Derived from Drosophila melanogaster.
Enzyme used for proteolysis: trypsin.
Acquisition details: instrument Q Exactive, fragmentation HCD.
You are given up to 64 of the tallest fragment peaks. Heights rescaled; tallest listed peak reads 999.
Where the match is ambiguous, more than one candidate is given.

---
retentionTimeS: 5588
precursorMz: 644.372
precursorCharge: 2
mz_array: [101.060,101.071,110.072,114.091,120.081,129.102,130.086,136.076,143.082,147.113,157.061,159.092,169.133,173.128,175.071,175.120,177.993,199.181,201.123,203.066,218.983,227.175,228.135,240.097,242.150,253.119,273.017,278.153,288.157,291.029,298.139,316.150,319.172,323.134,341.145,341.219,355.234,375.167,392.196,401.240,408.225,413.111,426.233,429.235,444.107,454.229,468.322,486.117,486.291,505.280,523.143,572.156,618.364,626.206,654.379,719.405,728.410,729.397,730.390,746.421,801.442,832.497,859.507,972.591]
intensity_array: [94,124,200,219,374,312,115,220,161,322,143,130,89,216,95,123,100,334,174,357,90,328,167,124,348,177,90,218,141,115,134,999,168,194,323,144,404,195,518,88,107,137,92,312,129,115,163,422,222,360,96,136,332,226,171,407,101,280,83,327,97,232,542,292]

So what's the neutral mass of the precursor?
From (m/z − 1.00728) × 2 we get 1286.729 Da.

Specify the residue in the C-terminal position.
K (lysine).

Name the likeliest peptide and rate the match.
{"SDILLQLLNMK": "almost certain"}

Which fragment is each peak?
{"147.113": "y1", "278.153": "y2", "392.196": "y3", "505.280": "y4", "618.364": "y5", "746.421": "y6", "859.507": "y7", "972.591": "y8", "203.066": "b2", "316.150": "b3", "429.235": "b4", "129.102": "y1-H2O", "130.086": "y1-NH3", "375.167": "y3-NH3", "729.397": "y6-NH3", "298.139": "b3-H2O", "175.071": "a2", "288.157": "a3", "401.240": "a4", "341.219": "internal LLN", "355.234": "internal LLQ", "101.071": "imm Q"}

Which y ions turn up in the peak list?
y1, y2, y3, y4, y5, y6, y7 and y8.